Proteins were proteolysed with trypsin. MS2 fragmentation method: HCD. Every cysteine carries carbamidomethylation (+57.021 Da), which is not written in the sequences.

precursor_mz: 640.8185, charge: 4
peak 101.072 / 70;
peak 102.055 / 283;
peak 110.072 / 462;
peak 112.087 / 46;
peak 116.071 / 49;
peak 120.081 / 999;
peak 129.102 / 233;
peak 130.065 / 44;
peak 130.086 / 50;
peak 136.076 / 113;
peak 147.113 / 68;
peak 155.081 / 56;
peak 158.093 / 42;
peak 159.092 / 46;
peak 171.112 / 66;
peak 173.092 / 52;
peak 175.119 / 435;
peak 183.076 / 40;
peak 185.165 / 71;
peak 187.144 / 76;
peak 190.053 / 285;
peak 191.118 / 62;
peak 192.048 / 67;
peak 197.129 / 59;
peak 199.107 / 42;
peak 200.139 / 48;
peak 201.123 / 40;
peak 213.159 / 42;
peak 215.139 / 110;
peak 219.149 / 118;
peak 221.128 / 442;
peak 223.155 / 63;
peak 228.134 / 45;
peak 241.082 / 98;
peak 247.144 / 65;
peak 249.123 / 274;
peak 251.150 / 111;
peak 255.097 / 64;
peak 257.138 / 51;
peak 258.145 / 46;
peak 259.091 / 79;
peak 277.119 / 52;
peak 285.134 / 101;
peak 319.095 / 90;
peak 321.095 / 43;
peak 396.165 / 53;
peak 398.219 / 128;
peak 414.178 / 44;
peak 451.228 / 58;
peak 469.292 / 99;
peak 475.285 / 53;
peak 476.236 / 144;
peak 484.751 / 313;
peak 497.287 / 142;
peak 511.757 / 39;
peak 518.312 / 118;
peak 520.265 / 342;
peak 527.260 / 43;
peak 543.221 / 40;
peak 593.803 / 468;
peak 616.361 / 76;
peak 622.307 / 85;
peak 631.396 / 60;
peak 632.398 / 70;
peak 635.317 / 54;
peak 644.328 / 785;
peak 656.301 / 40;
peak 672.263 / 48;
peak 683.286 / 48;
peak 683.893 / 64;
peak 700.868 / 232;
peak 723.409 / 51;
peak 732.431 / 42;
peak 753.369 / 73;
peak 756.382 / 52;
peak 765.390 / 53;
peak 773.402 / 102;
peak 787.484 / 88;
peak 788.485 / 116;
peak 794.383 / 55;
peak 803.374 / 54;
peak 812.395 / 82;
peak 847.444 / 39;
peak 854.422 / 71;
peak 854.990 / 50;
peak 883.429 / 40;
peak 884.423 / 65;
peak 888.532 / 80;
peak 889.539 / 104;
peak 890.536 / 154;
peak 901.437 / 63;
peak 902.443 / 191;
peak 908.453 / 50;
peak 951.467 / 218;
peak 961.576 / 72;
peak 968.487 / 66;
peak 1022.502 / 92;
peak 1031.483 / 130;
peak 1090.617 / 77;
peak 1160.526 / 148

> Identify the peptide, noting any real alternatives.
VFLHFEEEEITFAPTYRFER [firm]

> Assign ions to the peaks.
120.08 -> immonium F; 644.33 -> y10++; 593.80 -> y9++; 110.07 -> immonium H; 221.13 -> int(TF-CO); 175.12 -> y1; 520.27 -> y8++; 484.75 -> y7++; 102.06 -> immonium E; 249.12 -> int(TF); 700.87 -> y11++; 951.47 -> y7-NH3; 902.44 -> b7; 1160.53 -> b9; 476.24 -> y7-NH3++; 497.29 -> b4; 1031.48 -> b8; 398.22 -> int(FLH); 219.15 -> a2; 136.08 -> immonium Y; 251.15 -> int(LH); 215.14 -> int(IT); 773.40 -> b6; 285.13 -> int(HF); 469.29 -> a4; 241.08 -> int(EE-H2O); 1022.50 -> y8-NH3; 259.09 -> int(EE); 187.14 -> int(IT-CO); 753.37 -> y5-NH3; 854.42 -> y6-NH3; 171.11 -> int(PT-CO); 968.49 -> y7; 247.14 -> b2; 884.42 -> b7-H2O; 223.16 -> int(LH-CO); 197.13 -> int(IT-H2O); 451.23 -> y3; 794.38 -> int(PTYRFE); 635.32 -> y10-H2O++; 396.17 -> int(HFE-H2O); 765.39 -> y12++; 277.12 -> int(FE); 756.38 -> y12-H2O++; 257.14 -> int(HF-CO); 112.09 -> immonium R-NH3; 414.18 -> int(HFE); 527.26 -> int(LHFE); 199.11 -> int(PT); 158.09 -> y1-NH3; 543.22 -> int(HFEE); 511.76 -> y8-NH3++

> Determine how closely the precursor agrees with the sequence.
Error +0.6 ppm vs. calculated m/z 640.8181.